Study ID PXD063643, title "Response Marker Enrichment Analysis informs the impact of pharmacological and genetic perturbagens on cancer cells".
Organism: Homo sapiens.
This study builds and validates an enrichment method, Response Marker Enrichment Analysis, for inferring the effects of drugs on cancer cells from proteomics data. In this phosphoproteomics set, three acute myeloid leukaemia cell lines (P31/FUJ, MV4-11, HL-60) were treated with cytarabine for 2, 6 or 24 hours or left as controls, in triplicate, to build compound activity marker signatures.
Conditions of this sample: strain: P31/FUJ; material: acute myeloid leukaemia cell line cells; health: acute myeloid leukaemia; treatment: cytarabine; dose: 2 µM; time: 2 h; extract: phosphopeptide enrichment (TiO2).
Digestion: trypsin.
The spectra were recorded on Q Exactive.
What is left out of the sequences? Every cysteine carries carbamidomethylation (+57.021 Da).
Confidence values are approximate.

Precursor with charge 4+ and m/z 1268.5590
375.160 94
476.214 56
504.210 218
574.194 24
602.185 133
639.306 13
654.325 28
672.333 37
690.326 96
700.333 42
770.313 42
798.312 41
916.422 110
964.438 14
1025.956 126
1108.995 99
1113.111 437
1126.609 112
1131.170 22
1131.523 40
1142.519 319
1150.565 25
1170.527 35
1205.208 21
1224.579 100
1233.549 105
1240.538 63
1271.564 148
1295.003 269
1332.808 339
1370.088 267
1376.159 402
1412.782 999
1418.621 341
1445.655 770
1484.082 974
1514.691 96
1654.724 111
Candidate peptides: no confident match